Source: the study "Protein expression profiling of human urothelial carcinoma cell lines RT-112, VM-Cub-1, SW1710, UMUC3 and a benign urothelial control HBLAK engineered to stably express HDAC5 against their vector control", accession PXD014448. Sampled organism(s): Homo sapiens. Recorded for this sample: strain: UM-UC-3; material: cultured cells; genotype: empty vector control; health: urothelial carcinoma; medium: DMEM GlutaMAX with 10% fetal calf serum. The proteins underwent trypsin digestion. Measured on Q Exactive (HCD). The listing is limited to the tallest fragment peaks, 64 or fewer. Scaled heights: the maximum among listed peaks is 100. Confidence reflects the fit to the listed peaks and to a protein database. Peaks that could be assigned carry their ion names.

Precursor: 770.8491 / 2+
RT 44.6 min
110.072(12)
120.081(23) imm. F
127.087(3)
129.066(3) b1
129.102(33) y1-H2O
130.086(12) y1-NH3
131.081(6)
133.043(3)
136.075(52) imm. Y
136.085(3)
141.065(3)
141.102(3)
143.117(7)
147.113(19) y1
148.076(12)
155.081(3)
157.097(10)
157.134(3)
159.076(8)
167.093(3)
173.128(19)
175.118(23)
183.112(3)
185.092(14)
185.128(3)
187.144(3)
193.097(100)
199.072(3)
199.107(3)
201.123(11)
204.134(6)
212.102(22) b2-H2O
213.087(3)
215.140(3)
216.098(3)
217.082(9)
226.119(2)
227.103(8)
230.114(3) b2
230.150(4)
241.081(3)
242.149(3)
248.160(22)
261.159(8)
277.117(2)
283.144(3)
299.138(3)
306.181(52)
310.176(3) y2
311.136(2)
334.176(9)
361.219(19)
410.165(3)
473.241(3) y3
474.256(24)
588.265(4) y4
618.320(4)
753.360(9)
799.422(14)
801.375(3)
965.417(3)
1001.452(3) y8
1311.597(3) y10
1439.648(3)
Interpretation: [+57.0215]-ATFYGEQVDYYK, leaning, 75%; alternatively anything else, doubtful, 25%
Measured neutral mass: 1539.684 Da